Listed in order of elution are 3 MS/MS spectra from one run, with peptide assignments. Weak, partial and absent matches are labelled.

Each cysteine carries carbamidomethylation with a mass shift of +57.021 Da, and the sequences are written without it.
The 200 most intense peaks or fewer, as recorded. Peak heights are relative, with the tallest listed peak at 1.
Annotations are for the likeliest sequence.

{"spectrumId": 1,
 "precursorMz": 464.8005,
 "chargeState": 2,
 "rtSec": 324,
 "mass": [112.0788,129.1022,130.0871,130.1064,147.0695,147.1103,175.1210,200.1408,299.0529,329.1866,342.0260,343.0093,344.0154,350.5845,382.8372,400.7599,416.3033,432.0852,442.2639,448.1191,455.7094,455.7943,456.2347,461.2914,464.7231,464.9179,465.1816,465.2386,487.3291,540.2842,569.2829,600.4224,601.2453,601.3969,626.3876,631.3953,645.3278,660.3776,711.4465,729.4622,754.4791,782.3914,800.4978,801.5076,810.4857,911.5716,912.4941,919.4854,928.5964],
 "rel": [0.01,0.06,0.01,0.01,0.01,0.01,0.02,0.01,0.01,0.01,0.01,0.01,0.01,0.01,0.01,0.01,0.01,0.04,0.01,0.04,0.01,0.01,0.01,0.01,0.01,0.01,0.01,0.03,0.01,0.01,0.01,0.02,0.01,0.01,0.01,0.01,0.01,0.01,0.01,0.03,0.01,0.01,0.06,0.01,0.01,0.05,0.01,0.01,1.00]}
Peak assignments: 175.12 = y1+ | 200.14 = b2+ | 329.19 = b3+ | 400.76 = y7++ | 416.30 = y3+ | 442.26 = b4+ | 455.79 = p-H2O++ | 487.33 = y4+ | 600.42 = y5+ | 626.39 = b6+ | 711.45 = y6-H2O+ | 729.46 = y6+ | 754.48 = b7+ | 800.50 = y7+ | 801.51 = y7+ isotope | 928.60 = p+
Best hit: KAELALKR - very likely
Formula: C41H77N13O11

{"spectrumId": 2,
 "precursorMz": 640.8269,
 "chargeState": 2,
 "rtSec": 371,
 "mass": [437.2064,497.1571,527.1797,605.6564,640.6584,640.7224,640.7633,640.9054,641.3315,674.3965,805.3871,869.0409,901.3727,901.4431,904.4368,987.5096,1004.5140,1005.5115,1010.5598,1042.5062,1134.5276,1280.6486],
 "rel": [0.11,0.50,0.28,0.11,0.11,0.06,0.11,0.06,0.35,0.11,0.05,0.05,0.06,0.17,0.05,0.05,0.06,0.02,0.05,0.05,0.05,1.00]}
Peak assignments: 805.39 = b6+ | 904.44 = b7+ | 1004.51 = y8+ | 1005.51 = y8+ isotope | 1134.53 = b9+ | 1280.65 = p+
Best hit: YLRNEEVTEK - very likely
Formula: C55H89N15O20

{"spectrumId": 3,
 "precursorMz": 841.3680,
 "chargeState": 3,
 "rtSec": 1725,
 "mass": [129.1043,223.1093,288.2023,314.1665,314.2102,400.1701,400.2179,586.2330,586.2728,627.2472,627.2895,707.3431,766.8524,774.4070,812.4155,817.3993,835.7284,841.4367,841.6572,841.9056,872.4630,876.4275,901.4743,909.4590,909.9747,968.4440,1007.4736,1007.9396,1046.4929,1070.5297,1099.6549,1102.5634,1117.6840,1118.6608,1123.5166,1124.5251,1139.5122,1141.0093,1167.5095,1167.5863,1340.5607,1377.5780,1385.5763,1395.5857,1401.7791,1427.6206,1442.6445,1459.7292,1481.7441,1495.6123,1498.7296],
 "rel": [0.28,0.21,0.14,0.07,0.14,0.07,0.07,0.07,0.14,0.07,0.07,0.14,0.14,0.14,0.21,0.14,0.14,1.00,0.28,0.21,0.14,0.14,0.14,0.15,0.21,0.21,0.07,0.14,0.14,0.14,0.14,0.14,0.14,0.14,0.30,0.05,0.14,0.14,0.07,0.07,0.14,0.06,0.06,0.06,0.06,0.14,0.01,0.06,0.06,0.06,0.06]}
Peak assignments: 586.27 = b5+ | 707.34 = y5+ | 968.44 = y7+ | 1385.58 = y11+
Best hit: DYHAVVMFSSDSSQFNCVLCR - toss-up

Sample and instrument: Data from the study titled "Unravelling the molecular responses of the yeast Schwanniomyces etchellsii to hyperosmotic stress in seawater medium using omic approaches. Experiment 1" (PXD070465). Recorded for this sample: organism: Schwanniomyces etchellsii; strain: CECT 11406; material: yeast cells. Enzyme: trypsin. Instrument of acquisition: TripleTOF 6600+.